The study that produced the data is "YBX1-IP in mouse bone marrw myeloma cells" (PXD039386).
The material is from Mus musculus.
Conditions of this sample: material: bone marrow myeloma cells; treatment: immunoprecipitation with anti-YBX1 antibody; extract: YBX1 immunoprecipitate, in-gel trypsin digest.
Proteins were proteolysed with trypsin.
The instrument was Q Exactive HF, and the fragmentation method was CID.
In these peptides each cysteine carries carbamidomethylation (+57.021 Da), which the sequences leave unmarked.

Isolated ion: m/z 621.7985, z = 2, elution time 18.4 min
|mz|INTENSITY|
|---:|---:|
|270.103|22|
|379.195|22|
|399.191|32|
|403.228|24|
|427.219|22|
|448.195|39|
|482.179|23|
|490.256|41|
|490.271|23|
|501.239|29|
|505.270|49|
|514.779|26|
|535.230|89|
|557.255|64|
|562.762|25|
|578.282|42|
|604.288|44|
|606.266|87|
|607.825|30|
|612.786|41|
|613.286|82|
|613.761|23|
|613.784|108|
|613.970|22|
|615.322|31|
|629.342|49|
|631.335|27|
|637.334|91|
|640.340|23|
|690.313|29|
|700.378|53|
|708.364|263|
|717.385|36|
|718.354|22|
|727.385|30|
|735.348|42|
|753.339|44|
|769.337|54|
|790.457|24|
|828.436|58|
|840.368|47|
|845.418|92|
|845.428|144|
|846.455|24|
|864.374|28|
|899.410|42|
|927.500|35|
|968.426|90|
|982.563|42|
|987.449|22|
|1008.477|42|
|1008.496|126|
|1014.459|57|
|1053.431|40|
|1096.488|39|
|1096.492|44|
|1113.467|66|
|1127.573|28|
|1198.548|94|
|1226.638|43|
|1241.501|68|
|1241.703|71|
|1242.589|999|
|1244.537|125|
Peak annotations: 1242.59 [prec], 708.36 [y(7)], 845.43 [y(8)], 1008.50 [y(9)], 613.78 [prec-NH3^2+ isotope], 637.33 [y(6)], 968.43 [b(9)], 535.23 [b(4)], 606.27 [b(5)], 613.29 [prec-NH3^2+], 840.37 [b(7)], 753.34 [b(6)], 578.28 [y(10)^2+], 490.26 [y(5)], 612.79 [prec-H2O^2+], 448.20 [internal-FYH], 1096.49 [b(10)], 403.23 [y(4)]
Assignment: SFYHAFSGAQK, 0.99
Calculated mass: 1241.5829 Da
Share of listed intensity explained: 56%
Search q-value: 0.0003
Measured neutral mass: 1241.582 Da
Peptide ends: one end was not made by the enzyme